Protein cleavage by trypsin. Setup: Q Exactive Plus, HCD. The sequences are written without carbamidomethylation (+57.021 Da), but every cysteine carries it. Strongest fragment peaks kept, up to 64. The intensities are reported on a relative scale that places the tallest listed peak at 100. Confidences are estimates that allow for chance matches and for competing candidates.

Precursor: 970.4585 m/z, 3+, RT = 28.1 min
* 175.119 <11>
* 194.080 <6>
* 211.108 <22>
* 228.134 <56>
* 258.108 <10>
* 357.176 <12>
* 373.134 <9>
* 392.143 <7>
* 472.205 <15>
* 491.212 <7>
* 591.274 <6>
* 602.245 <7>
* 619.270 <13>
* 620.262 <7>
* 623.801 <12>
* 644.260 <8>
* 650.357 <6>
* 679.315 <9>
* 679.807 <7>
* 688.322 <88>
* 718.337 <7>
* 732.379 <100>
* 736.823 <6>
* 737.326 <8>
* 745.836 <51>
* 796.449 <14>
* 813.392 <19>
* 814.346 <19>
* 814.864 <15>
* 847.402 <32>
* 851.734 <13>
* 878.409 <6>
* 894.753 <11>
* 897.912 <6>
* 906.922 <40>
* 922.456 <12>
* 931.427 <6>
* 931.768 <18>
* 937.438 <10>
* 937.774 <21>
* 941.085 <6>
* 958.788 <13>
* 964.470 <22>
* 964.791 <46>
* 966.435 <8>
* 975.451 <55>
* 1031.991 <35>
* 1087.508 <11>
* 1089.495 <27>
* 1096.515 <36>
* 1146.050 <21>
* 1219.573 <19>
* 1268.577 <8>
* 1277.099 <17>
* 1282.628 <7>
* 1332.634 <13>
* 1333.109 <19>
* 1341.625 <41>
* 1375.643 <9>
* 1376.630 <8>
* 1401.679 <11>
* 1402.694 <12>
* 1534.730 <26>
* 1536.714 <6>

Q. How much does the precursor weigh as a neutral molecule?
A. A neutral mass of 2908.354 Da follows from (m/z − 1.00728) × 3.

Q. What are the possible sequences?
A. VQEDFVEIHGKHN[Deamidated]ERQDDHGYISR
Match confidence: 98%
Other contenders: none in contention

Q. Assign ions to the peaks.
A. y1 175.119 | b2-NH3 211.108 | b2 228.134 | internal QE 258.108 | b3 357.176 | internal QED 373.134 | internal EDF 392.143 | b4 472.205 | internal EDFV 491.212 | a5 591.274 | b5-NH3 602.245 | b5 619.270 | y10²⁺ 623.801 | y11-H2O²⁺ 679.315 | y11-NH3²⁺ 679.807 | y11²⁺ 688.322 | b6 718.337 | y6 732.379 | y12-H2O²⁺ 736.823 | y12-NH3²⁺ 737.326 | y12²⁺ 745.836 | y7 847.402 | y21³⁺ 851.734 | y14²⁺ 878.409 | y22³⁺ 894.753 | y15-H2O²⁺ 897.912 | y15²⁺ 906.922 | y23³⁺ 937.438 | y23³⁺ iso1 937.774 | p-NH3³⁺ 964.791 | y16²⁺ 975.451 | b17²⁺ 1031.991 | y18-H2O²⁺ 1087.508 | b18²⁺ 1089.495 | y18²⁺ 1096.515 | y19²⁺ 1146.050 | y20²⁺ 1219.573 | y21-NH3²⁺ 1268.577 | y21²⁺ 1277.099 | y22-NH3²⁺ 1333.109 | y22²⁺ 1341.625 | y11 1375.643 | b13 1534.730